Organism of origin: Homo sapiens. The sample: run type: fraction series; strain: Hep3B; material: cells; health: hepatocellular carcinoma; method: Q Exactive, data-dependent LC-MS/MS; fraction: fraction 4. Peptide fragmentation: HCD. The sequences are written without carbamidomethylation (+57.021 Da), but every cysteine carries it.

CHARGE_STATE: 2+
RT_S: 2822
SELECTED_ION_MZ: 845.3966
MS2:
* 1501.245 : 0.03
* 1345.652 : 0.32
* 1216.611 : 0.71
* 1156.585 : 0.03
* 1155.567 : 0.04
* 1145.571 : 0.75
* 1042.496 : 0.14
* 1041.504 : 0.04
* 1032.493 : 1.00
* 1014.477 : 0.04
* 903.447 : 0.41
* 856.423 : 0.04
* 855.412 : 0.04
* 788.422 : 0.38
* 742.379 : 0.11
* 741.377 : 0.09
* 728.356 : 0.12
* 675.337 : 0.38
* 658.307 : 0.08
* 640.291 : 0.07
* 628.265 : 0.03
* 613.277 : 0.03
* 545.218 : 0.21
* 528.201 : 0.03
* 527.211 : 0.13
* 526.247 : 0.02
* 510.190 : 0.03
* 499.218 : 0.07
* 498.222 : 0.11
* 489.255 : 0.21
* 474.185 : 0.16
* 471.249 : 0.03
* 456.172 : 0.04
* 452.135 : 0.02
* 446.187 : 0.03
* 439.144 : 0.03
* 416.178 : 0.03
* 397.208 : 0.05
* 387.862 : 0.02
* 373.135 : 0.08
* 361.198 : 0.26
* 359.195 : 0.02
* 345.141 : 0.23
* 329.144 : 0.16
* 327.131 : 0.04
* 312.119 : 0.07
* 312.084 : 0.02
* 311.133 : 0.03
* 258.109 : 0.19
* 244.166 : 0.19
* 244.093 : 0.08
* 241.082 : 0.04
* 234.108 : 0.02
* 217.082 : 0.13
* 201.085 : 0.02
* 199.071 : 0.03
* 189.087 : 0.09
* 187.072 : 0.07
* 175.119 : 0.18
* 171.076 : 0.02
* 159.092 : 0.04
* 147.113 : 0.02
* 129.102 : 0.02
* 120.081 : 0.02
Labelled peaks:
y7 1032.493
y8 1145.571
y9 1216.611
y6 903.447
y4 675.337
y5 788.422
y10 1345.652
y2 361.198
b3 345.141
b5 545.218
y3 489.255
int QE 258.109
y1 175.119
b4 474.185
int QEA 329.144
b5-18 527.211
b2 217.082
y11-18^2 728.356
a2 189.087
int DQ 244.093
b6 658.307
int DQE 373.135
b6-18 640.291
b3-18 327.131
y7-18 1014.477
b4-18 456.172
imm W 159.092
b5-17 528.201
int QEA-18 311.133
y3-18 471.249
a4 446.187
b2-18 199.071
int EA 201.085
Peptide matches:
1. TDQEAIQ[Deamidated]DLWQWR, probability 99%
PTMs: deamidation on Q7 | Monoisotopic mass: 1688.7794 Da | Backbone bonds with an ion: 11 of 12 | Organism: Homo sapiens | Observed mass: 1688.779 Da | Stretches of unproven order: T1-D2